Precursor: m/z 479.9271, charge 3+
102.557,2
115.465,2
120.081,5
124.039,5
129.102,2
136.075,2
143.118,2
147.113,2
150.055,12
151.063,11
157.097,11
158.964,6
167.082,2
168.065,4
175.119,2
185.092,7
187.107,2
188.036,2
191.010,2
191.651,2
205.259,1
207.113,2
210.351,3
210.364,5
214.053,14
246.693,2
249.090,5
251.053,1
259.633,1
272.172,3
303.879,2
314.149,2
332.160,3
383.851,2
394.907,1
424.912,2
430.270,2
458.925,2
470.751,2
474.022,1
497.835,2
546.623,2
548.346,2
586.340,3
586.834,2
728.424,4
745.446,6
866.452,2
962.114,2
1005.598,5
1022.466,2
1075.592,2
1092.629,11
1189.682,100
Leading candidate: TM[Oxidation]PSFLGFIRPR
Confidence: 99%
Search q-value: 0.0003
From protein: Uncharacterized protein (NVIE_007360, A0A060HN21)
Order not fixed by the main ion series: T1-M2, F5-L6, G7-R10
What each peak is: 1189.682 -> y10, 1092.629 -> y9, 185.092 -> b2-CH4SO, 745.446 -> y6, 120.081 -> immonium F, 249.090 -> b2, 1005.598 -> y8, 728.424 -> y6-NH3, 332.160 -> int PSF, 586.340 -> y10-H2O^2+, 272.172 -> y2, 314.149 -> int PSF-H2O, 586.834 -> y10-NH3^2+, 175.119 -> y1

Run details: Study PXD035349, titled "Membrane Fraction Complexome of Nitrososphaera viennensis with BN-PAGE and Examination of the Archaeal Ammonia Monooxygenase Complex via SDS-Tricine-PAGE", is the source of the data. Sampled organism(s): Nitrososphaera viennensis EN76. Digestion was done with trypsin. The peptides were measured on Q Exactive HF. Charge deconvolution was applied to those fragments whose charge was readable.